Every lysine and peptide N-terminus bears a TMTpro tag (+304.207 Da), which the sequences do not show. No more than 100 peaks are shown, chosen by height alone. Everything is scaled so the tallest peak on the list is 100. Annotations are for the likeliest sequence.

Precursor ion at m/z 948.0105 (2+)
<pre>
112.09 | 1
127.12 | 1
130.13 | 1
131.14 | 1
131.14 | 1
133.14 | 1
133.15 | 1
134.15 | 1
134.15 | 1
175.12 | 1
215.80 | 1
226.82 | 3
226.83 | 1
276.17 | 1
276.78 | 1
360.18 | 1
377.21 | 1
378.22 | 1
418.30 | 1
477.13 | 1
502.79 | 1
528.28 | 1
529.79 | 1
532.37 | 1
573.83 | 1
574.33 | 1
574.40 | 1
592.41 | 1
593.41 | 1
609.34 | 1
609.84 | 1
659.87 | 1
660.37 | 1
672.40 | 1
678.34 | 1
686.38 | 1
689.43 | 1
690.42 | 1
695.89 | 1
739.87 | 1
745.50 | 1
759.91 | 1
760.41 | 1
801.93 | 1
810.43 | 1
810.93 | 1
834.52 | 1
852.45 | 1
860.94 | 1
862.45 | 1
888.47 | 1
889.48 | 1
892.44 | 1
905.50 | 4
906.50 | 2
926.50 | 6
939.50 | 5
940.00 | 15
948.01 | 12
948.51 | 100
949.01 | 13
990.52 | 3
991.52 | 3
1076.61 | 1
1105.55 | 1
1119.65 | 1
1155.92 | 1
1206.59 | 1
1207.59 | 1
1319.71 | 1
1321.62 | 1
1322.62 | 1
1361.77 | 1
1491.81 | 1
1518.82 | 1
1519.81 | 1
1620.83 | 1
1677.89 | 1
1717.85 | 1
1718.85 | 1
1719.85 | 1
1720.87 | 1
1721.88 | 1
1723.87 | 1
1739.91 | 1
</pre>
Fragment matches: y1 175.12; y2 276.17; y3 377.21; y6 678.34; y10 990.52; y11 1105.55; y12 1206.59; y13 1321.62; b1 418.30; b2 574.40; b3 689.43; b5 905.50; b8^2 573.83; b9^2 609.34; b10^2 659.87; b12 1518.82; b12^2 759.91; b13^2 810.43; y3-NH3 360.18; b3-NH3 672.40; b5-NH3 888.47; b7-NH3^2 529.79; b11-H2O^2 686.38; b13-NH3^2 801.93; precursor-NH3^2 939.50; precursor^2 948.01; imm. R-NH3 112.09; reporter ion 127.12; reporter ion 130.13; reporter ion 131.14; reporter ion 131.14; reporter ion 133.14; reporter ion 133.15; reporter ion 134.15; reporter ion 134.15; y3 iso1 378.22; b8^2 iso1 574.33; b9^2 iso1 609.84; b10^2 iso1 660.37; b3 iso1 690.42; b13^2 iso1 810.93; b5-NH3 iso1 889.48; b5 iso1 906.50; y10 iso1 991.52; y12 iso1 1207.59; y13 iso1 1322.62
Best candidate: IRDTDVAAATAETTR (high)
Modified residues: only the fixed ones
Elemental formula: C72[13C]7H136N22[15N]2O29
Mass error: -0.9 ppm
Cleavages seen: 11 of 14
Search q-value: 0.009

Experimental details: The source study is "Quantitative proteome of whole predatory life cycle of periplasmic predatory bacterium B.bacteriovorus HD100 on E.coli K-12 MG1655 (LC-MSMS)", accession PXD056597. The sample under study is from Bdellovibrio bacteriovorus HD100. The proteins underwent trypsin digestion. Analysis was carried out on Orbitrap Fusion Lumos.